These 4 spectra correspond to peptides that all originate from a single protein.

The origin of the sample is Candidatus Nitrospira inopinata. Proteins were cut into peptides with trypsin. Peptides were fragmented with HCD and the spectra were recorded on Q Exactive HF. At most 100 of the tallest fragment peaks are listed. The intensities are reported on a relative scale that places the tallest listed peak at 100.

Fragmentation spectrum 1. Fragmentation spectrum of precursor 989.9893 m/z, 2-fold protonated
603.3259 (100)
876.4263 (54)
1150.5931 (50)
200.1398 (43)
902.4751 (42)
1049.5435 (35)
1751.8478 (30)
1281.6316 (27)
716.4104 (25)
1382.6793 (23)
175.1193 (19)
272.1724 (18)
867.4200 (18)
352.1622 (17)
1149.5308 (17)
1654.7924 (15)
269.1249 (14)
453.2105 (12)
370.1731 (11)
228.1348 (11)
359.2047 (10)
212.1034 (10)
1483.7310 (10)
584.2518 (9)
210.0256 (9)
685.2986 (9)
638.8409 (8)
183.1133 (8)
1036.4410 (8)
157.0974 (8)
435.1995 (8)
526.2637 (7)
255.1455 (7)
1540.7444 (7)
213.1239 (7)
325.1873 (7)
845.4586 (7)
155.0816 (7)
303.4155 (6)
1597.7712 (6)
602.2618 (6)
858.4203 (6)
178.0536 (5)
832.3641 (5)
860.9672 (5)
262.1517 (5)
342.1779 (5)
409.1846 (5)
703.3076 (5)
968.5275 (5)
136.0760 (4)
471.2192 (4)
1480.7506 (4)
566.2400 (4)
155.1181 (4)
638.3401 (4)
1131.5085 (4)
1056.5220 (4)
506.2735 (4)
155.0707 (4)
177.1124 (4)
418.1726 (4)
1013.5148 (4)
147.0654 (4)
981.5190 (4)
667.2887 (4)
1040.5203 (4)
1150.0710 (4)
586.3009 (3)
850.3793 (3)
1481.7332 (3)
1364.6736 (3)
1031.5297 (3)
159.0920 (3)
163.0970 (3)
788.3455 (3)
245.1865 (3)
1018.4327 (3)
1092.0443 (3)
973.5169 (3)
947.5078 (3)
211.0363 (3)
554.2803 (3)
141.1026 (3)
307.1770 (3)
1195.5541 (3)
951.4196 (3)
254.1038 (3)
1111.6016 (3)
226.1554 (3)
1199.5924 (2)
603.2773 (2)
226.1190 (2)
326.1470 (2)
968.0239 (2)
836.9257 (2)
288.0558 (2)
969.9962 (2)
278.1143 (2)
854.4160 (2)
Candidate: NLPGGGTTMTFGEIPFSPR, almost certain
Labelled peaks:
m/z 155.08: internal PG
m/z 175.12: y1
m/z 200.14: a2
m/z 212.10: internal PGG
m/z 228.13: b2
m/z 255.15: y2-NH3
m/z 269.12: internal PGGG
m/z 272.17: y2
m/z 307.18: b3-H2O
m/z 325.19: b3
m/z 342.18: y3-NH3
m/z 359.20: y3
m/z 370.17: internal PGGGT
m/z 471.22: internal PGGGTT
m/z 506.27: y4
m/z 586.30: y5-NH3
m/z 603.33: y5
m/z 716.41: y6
m/z 845.46: y7
m/z 867.42: y17-H2O++
m/z 876.43: y17++
m/z 902.48: y8
m/z 1031.53: y9-H2O
m/z 1049.54: y9
m/z 1150.59: y10
m/z 1281.63: y11
m/z 1364.67: y12-H2O
m/z 1382.68: y12
m/z 1483.73: y13
m/z 1540.74: y14
m/z 1597.77: y15
m/z 1654.79: y16
m/z 1751.85: y17

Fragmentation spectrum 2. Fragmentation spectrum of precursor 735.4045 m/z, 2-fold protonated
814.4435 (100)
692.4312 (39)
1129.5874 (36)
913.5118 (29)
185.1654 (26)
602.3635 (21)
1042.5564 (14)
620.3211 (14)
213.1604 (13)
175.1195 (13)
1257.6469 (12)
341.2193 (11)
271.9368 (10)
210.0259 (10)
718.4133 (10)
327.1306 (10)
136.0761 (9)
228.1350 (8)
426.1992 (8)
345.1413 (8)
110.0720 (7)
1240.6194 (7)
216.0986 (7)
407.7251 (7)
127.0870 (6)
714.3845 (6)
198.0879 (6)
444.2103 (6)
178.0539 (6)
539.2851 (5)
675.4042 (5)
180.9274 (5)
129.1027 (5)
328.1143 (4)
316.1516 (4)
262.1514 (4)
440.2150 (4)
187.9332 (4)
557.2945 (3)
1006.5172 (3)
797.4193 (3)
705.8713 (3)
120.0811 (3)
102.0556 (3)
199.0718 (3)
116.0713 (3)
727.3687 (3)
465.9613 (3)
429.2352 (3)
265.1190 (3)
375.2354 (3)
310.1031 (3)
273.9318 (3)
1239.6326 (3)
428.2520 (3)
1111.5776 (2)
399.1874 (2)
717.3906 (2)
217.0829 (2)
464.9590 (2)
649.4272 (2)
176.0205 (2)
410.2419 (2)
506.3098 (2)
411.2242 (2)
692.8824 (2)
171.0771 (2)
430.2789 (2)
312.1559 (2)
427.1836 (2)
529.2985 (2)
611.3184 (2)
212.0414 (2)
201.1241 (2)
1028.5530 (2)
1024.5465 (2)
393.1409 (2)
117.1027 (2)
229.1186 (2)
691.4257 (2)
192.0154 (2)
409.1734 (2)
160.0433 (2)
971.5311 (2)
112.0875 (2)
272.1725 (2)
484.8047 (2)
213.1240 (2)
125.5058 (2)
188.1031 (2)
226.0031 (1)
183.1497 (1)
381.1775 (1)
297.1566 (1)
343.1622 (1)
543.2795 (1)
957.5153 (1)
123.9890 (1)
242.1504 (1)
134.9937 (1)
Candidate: IVQSEVPDNLLSR, almost certain
Labelled peaks:
m/z 102.06: Imm-E
m/z 112.09: Imm-R-NH3
m/z 175.12: y1
m/z 185.17: a2
m/z 188.10: internal QS-CO
m/z 198.09: internal QS-H2O
m/z 199.07: internal SE-H2O
m/z 201.12: internal LS
m/z 213.16: b2
m/z 216.10: internal QS
m/z 217.08: internal SE
m/z 228.14: internal VQ
m/z 229.12: internal EV
m/z 262.15: y2
m/z 312.16: internal VPD
m/z 316.15: internal SEV
m/z 327.13: internal PDN
m/z 341.22: b3
m/z 343.16: internal DNL
m/z 345.14: internal QSE
m/z 375.24: y3
m/z 407.73: y7++
m/z 410.24: b4-H2O
m/z 411.22: b4-NH3
m/z 426.20: internal VPDN
m/z 428.25: b4
m/z 440.22: internal PDNL
m/z 444.21: internal VQSE
m/z 529.30: a5
m/z 539.29: b5-H2O
m/z 557.29: b5
m/z 602.36: y5
m/z 620.32: y11-H2O++
m/z 717.39: y6
m/z 797.42: y7-NH3
m/z 814.44: y7
m/z 913.51: y8
m/z 1024.55: y9-H2O
m/z 1042.56: y9
m/z 1111.58: y10-H2O
m/z 1129.59: y10
m/z 1239.63: y11-H2O
m/z 1240.62: y11-NH3
m/z 1257.65: y11

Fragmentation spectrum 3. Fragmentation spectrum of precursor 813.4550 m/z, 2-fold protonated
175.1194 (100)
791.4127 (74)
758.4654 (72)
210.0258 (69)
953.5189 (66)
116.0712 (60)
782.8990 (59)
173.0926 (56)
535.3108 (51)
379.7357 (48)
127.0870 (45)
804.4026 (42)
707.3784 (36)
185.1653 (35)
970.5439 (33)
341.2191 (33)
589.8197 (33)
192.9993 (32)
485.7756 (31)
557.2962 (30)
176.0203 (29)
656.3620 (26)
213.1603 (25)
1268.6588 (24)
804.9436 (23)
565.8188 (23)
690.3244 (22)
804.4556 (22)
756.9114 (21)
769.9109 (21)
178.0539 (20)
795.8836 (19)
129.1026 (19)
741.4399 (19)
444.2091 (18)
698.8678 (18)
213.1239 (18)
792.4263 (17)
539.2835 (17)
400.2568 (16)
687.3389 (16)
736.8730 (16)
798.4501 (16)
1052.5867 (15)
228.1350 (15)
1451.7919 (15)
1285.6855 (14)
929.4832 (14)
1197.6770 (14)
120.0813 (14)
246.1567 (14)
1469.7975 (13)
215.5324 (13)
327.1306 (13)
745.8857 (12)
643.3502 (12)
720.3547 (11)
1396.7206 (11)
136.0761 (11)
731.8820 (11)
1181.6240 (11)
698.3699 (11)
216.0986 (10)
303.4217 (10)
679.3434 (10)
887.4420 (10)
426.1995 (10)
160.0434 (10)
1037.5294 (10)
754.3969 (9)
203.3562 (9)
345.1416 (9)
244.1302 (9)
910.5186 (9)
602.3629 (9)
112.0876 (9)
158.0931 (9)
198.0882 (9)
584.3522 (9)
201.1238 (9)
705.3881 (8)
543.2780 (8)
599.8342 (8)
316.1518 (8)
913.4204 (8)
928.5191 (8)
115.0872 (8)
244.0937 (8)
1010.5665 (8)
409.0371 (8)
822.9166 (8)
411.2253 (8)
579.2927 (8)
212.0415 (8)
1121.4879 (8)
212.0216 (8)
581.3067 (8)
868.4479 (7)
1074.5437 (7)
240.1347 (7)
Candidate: IVQSEVPDNLLSRR, almost certain
Labelled peaks:
m/z 112.09: Imm-R-NH3
m/z 158.09: y1-NH3
m/z 175.12: y1
m/z 185.17: a2
m/z 213.16: b2
m/z 316.15: internal SEV
m/z 327.13: internal PDN
m/z 341.22: b3
m/z 345.14: internal QSE
m/z 411.23: b4-NH3
m/z 426.20: internal VPDN
m/z 444.21: internal VQSE
m/z 485.78: y8++
m/z 535.31: y9++
m/z 539.28: b5-H2O
m/z 557.30: b5
m/z 599.83: y10++
m/z 643.35: y11++
m/z 656.36: b6
m/z 698.37: y12-H2O++
m/z 698.87: y12-NH3++
m/z 707.38: y12++
m/z 741.44: y6-NH3
m/z 756.91: y13++
m/z 758.47: y6
m/z 804.46: precursor-H2O++
m/z 804.94: precursor-NH3++
m/z 868.45: b8
m/z 953.52: y8-NH3
m/z 970.54: y8
m/z 1052.59: y9-NH3
m/z 1181.62: y10-NH3
m/z 1268.66: y11-NH3
m/z 1285.69: y11
m/z 1396.72: y12-NH3
m/z 1451.79: b13

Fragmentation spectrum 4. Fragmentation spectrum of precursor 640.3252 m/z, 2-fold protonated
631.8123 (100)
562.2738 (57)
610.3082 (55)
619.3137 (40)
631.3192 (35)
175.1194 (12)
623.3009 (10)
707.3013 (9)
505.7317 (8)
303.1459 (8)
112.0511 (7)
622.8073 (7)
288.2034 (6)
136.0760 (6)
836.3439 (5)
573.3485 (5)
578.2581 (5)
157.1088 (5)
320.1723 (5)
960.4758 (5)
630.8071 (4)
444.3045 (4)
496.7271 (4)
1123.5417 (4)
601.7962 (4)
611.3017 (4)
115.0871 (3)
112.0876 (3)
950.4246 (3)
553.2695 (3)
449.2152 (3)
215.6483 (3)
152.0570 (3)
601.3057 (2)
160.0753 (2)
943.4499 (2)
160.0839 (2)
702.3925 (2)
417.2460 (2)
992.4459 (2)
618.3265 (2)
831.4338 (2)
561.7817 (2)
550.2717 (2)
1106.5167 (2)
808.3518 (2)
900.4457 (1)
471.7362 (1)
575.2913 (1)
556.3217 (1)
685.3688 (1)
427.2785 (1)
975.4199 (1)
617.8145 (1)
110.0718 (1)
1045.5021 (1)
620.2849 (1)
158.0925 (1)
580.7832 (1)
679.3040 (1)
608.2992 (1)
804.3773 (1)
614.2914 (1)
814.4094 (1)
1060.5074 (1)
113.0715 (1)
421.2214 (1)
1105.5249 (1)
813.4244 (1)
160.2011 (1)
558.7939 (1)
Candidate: YREEEERLR, almost certain
Labelled peaks:
m/z 112.09: Imm-R-NH3
m/z 136.08: Imm-Y
m/z 157.11: y1-H2O
m/z 158.09: y1-NH3
m/z 175.12: y1
m/z 288.20: y2
m/z 303.15: b2-NH3
m/z 320.17: b2
m/z 421.22: a3
m/z 427.28: y3-NH3
m/z 444.30: y3
m/z 449.22: b3
m/z 471.74: y7-H2O++
m/z 496.73: b7++
m/z 553.27: b8++
m/z 556.32: y4-NH3
m/z 558.79: y8++
m/z 573.35: y4
m/z 578.26: b4
m/z 631.32: precursor-H2O++
m/z 631.81: precursor-NH3++
m/z 679.30: a5
m/z 685.37: y5-NH3
m/z 702.39: y5
m/z 707.30: b5
m/z 808.35: a6
m/z 813.42: y6-H2O
m/z 814.41: y6-NH3
m/z 831.43: y6
m/z 836.34: b6
m/z 943.45: y7-NH3
m/z 960.48: y7
m/z 975.42: b7-NH3
m/z 992.45: b7
m/z 1105.52: b8

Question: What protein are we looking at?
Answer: Negative regulator of genetic competence ClpC/MecB (clpC, A0A0S4KTH2).

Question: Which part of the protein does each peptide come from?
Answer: NLPGGGTTMTFGEIPFSPR (66-84), IVQSEVPDNLLSR (222-234), IVQSEVPDNLLSRR (222-235), YREEEERLR (439-447).

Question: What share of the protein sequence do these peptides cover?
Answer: Sequence coverage is 5% (42 of 808 residues).